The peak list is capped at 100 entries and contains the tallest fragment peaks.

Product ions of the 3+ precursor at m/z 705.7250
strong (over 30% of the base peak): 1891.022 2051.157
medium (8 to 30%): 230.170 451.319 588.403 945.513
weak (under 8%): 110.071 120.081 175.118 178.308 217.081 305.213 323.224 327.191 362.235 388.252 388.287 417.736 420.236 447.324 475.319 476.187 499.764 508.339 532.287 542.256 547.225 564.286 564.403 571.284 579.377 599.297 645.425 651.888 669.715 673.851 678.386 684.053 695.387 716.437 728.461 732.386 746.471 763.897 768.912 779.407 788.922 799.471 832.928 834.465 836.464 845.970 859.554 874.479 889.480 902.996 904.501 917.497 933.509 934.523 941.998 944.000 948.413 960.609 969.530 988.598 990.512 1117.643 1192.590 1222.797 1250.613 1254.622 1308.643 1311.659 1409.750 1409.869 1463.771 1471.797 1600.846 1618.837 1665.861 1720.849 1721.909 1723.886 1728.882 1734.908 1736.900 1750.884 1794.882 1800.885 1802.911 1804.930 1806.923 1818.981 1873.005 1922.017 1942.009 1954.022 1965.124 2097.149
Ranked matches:
1. (+304.21)-GLLGTLEEM(+15.99)RDEK(+304.21) - confident, 99%
Mods: a TMTpro tag on the N-terminus, oxidation on M9 and a TMTpro tag on K13
Source protein: Myosin-4 (Myh4, Q5SX39)
Protein positions: 772-784
Species: Mus musculus
Precursor neutral mass: 2114.153 Da
Cleavage: one end was not made by the enzyme
Fragment matches:
451.319  y_1
588.403  b_3
934.523  y_5-64
305.213  tag ion
475.319  b_2
1736.900  y_12-17
1117.643  b_8
695.387  y_3
746.471  b_5
988.598  b_7
362.235  b_1
532.287  y_6-64^2
1463.771  y_10-64
859.554  b_6
1471.797  b_11-64
1600.846  b_12-64
645.425  b_4
499.764  y_5^2
417.736  y_4-17^2
564.286  y_6^2
728.461  b_5-18
834.465  y_4-17
832.928  b_12^2
960.609  a_7
447.324  a_2

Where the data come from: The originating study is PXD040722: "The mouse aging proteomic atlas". Species: Mus musculus. Proteomic atlas of aging across eight mouse tissues (aorta, brain, heart, kidney, liver, lung, gastrocnemius muscle, abdominal skin) from male mice aged 6, 15, 24 and 30 months, with 4 biological replicates per age. Whole-tissue lysates and, for five tissues, a low-soluble protein-enriched fraction were analysed with TMT16plex labelling, so each multiplexed run combines all ages. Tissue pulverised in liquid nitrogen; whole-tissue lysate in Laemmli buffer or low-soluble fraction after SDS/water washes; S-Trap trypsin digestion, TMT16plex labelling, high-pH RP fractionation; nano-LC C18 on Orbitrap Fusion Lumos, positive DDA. Digestion protease: trypsin. Analysis was carried out on Orbitrap Fusion Lumos.